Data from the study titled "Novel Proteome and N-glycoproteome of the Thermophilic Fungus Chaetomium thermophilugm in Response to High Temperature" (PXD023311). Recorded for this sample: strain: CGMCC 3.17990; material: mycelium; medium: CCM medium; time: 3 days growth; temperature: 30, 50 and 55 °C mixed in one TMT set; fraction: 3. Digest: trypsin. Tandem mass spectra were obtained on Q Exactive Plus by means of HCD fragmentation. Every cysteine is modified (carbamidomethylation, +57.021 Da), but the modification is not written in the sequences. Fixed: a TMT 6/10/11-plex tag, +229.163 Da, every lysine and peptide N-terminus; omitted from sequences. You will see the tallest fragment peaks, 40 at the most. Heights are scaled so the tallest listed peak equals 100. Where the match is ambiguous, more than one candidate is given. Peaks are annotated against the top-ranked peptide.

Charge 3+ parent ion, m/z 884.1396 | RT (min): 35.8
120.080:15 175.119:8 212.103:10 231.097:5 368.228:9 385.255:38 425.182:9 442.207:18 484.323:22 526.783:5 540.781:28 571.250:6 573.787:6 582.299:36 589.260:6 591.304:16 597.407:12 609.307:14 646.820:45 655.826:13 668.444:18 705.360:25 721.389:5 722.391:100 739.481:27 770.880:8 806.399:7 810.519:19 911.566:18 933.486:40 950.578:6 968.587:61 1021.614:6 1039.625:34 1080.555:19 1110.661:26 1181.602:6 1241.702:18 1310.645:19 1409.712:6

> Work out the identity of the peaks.
175.12 y1 +R, 385.26 y3 +PI, 484.32 y4 +V, 597.41 y5 +L, 668.44 y6 +A, 739.48 y7 +A, 810.52 y8 +A, 911.57 y9 +T, 968.59 y10 +G, 1039.63 y11 +A, 1110.66 y12 +A, 1241.70 y13 +M, 609.31 b3 +YSE, 722.39 b4 +L, 933.49 b6 +PN, 1080.56 b7 +F, 1181.60 b8 +T, 1310.65 b9 +E, 1409.71 b10 +V, 368.23 y3-17, 950.58 y10-18, 1021.61 y11-18, 212.10 internal PN, 231.10 internal TE, 589.26 internal PNFTE, 120.08 imm(F)

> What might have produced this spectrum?
YSELPNFTEVMAAGTAAALVPIR (0.99)

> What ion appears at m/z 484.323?
The ion at m/z 484.323 is y4, corresponding to the last 4 residues (VPIR), charge 1+.

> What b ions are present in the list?
b3, b4, b6, b7, b8, b9 and b10.

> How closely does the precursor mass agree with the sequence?
-2.6 ppm, based on a calculated m/z of 884.1419.

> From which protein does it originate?
Branched-chain amino acid aminotransferase-like protein (CTHT_0055720, G0SC31, Chaetomium thermophilum), residues 281 to 303.